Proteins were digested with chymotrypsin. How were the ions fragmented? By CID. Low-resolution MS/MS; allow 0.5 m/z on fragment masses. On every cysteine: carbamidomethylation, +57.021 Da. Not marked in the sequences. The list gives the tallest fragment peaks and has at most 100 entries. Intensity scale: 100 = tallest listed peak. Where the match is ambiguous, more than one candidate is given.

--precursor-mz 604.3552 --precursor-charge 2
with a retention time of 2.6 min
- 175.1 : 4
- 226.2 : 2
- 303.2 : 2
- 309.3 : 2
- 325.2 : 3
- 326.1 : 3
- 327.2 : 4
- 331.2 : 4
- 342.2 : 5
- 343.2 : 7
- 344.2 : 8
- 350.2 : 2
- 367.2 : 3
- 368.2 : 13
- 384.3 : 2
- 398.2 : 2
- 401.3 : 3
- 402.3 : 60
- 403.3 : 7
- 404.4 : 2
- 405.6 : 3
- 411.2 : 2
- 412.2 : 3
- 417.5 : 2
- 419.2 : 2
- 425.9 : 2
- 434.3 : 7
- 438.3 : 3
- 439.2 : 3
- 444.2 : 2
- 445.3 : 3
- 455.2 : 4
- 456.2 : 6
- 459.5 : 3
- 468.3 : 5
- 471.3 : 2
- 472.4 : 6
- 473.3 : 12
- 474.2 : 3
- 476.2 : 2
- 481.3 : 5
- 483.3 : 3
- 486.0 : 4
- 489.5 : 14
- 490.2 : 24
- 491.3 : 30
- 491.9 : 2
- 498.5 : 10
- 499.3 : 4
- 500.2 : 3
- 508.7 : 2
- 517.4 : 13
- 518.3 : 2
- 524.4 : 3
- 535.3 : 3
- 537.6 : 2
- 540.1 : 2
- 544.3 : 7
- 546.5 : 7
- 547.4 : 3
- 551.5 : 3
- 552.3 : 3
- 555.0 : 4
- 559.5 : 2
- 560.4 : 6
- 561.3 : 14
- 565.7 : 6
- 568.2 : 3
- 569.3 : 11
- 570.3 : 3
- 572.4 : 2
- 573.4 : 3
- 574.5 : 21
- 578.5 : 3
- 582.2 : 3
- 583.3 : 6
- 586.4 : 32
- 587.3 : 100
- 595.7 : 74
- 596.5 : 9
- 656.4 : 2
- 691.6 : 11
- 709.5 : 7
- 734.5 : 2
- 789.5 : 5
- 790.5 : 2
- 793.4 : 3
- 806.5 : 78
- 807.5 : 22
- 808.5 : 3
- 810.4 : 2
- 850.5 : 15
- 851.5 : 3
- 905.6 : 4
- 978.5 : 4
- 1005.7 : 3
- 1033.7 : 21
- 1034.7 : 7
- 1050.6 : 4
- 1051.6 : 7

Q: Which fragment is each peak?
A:
  175.1 y1 +R
  303.2 y2 +Q
  402.3 y3 +V
  517.4 y4 +D
  810.4 y6 +HR
  498.5 y8 2+ +KG
  535.3 b5
  691.6 b6 +R
  806.5 b7 +D
  905.6 b8 +V
  1033.7 b9 +Q
  656.4 y5-NH3
  850.5 y7-NH3
  489.5 y8-H2O 2+
  789.5 b7-NH3
  595.7 precursor-H2O 2+
  403.3 y3 13C
  518.3 y4 13C
  790.5 b7-NH3 13C
  807.5 b7 13C
  851.5 y7-NH3 13C
  1034.7 b9 13C

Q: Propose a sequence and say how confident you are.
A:
#1 VLKGHRDVQR [high]

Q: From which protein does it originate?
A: Peptidoglycan recognition protein 1 (PGLYRP1, O75594), residues 166 to 175.

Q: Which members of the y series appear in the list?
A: y1, y2, y3, y4, y6 and y8.

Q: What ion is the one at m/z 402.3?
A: The ion at m/z 402.3 is y3, corresponding to the last 3 residues (VQR), charge 1+.